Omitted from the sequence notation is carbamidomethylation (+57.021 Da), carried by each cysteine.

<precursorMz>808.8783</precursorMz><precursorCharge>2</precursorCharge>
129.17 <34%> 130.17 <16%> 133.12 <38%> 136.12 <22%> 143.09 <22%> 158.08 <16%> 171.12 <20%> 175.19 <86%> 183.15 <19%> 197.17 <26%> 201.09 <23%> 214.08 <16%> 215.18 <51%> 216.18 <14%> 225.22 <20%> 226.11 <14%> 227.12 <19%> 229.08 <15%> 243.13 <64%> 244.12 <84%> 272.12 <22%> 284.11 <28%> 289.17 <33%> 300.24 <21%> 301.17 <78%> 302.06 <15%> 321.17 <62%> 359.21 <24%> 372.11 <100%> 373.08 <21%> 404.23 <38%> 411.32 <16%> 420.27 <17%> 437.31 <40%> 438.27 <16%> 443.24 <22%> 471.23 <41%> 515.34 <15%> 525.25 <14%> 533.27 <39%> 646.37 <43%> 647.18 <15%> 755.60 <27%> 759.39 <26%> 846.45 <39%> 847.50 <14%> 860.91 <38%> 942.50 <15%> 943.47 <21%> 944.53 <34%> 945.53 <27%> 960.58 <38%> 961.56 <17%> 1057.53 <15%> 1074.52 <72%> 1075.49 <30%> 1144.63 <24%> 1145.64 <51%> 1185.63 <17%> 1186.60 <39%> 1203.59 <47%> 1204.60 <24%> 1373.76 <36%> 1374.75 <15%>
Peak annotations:
133.12  y1
289.17  y2
404.23  y3
533.27  y4
646.37  y5
759.39  y6
846.45  y7
960.58  y8
1074.52  y9
1203.59  y10
1373.76  y12
244.12  b2
301.17  b3
942.50  y8-H2O
1057.53  y9-NH3
227.12  b2-NH3
284.11  b3-NH3
525.25  b5-H2O
515.34  a5 or y4-H2O
943.47  y8-NH3 or a9
1185.63  y10-H2O or a11
647.18  y5 13C
847.50  y7 13C
961.56  y8 13C
1075.49  y9 13C
1204.60  y10 13C
1374.75  y12 13C
Top hit: DQGLENNSLLEDRN (confidence 0.99)
Mods: none | Elemental formula: C64H105N21O28 | Calculated monoisotopic mass: 1615.7438 Da | Intensity explained: 43% | Bonds covered: 12 of 13 | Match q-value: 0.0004 | From protein: Potassium channel subfamily K member 10 (Kcnk10, Q9JIS4) | Organism: Rattus norvegicus | Observed mass: 1615.742 Da | Stretches of unproven order: D1-Q2

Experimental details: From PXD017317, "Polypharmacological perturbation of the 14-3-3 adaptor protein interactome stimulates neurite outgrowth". The sample was prepared from Rattus norvegicus. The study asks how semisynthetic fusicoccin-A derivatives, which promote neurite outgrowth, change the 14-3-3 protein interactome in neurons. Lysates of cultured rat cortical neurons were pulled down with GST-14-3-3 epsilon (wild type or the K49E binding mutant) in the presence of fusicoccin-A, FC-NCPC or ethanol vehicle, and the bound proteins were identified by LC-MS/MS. enzyme=trypsin. These spectra were measured on Orbitrap Fusion. The fragment scans are low resolution (about ±0.5 m/z).